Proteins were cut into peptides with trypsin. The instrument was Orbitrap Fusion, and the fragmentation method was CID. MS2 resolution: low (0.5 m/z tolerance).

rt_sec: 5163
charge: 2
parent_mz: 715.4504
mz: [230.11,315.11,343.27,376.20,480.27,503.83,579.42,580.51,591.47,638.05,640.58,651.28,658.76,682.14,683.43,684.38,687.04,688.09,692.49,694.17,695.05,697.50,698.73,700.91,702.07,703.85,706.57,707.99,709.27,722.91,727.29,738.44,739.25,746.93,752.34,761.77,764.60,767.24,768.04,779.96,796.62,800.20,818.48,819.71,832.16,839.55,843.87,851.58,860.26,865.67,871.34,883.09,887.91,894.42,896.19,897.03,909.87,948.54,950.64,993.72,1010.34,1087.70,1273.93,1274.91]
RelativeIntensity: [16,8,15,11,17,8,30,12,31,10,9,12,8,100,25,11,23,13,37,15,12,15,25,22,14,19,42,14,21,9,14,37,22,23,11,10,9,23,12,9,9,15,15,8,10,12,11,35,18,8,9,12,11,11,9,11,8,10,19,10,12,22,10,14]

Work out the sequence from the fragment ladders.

The precursor appears at m/z 715.4504 with charge 2+; its neutral mass is 1428.886 Da.

y series, C-terminal residue first, counted from water plus a proton (19.018):
y1 376.20: +357.18 = K(+229.16)
y ion 591.47: +215.27 = perhaps N + T, or Q + S (order unknown)
y ion 738.44: +146.97 = F
y ion 851.58: +113.14 = L/I
y ion 950.64: +99.06 = V
y ion 1087.70: +137.06 = H
Step from the last y ion to MH+: 342.19 = L/I with the terminal +229.16

b series read N-terminus first; origin at a proton (1.007):
b1 343.27: +342.26 = L/I with the terminal +229.16
b2 480.27: +137.00 = H
b3 579.42: +99.15 = V
b4 692.49: +113.07 = L/I
b5 839.55: +147.06 = F

Combined: (tmt)-LHVLF[gap 215.27]K(tmt). These steps give only the mass of each gap. L = Leu or Ile.

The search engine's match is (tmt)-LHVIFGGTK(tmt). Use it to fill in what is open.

GGT weighs 215.091, for the gap of 215.27.
Calculated mass 1428.886 Da; observed 1428.886 Da.

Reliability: near certain, 99%
Marked peaks: 706.57 [prec-H2O++] | 738.44 [y5+] | 692.49 [b4+] | 851.58 [y6+] | 591.47 [y4+] | 579.42 [b3+] | 739.25 [y5+ M+1] | 1087.70 [y8+] | 950.64 [y7+] | 480.27 [b2+] | 343.27 [b1+] | 839.55 [b5+] | 580.51 [b3+ M+1] | 376.20 [y1+]